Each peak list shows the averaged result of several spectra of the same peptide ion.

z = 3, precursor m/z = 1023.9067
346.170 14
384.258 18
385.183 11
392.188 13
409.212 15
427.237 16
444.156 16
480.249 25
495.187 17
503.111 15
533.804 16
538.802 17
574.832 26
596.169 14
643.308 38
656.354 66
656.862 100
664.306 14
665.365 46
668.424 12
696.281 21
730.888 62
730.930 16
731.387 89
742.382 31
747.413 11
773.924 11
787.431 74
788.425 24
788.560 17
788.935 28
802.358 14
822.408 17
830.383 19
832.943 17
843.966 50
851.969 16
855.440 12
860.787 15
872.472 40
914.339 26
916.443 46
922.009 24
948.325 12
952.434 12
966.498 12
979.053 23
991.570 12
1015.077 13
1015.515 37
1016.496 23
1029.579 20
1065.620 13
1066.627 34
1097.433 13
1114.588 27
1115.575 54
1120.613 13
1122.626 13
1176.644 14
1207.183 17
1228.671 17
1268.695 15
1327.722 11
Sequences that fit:
* VPGQISVATIVTYMILGVLVVSSVYAAYR (prob. 90%)
Elemental formula: C143H233N33O39S | Theoretical neutral mass: 3068.6984 Da | Share of listed intensity explained: 15% | Backbone bonds with an ion: 8 of 28
Assignments: 409.21 y3 | 480.25 y4 | 643.31 y5 | 742.38 y6 | 916.44 y8 | 1015.52 y9 | 1114.59 y10 | 1065.62 b11 | 392.19 y3-NH3

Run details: Sample from Zea mays. Tandem mass spectra were obtained by CID.